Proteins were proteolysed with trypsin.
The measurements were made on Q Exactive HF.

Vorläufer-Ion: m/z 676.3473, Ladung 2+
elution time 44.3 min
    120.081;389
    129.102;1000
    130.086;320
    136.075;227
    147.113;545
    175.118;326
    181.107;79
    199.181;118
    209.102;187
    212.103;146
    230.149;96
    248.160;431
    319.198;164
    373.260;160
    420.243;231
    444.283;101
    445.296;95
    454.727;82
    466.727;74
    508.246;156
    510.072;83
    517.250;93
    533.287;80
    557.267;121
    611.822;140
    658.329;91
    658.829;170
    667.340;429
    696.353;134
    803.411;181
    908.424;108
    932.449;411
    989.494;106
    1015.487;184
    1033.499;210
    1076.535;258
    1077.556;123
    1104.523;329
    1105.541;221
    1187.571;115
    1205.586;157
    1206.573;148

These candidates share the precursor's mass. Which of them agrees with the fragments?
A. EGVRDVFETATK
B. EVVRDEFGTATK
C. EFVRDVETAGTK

Answer: A

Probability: 99%
Interpreted peaks: imm(F) = 120.081, y1-H2O = 129.102, y1-NH3 = 130.086, y1 = 147.113, y2-H2O = 230.149, y2 = 248.160, y3 = 319.198, y4 = 420.243, b8 2+ = 466.727, b9-H2O 2+ = 508.246, b9 2+ = 517.250, b5 = 557.267, y11 2+ = 611.822, precursor-H2O 2+ = 667.340, y6 = 696.353, b7 = 803.411, b8 = 932.449, b9-H2O = 1015.487, b9 = 1033.499, a10 = 1076.535, b10 = 1104.523, b11-H2O = 1187.571, b11 = 1205.586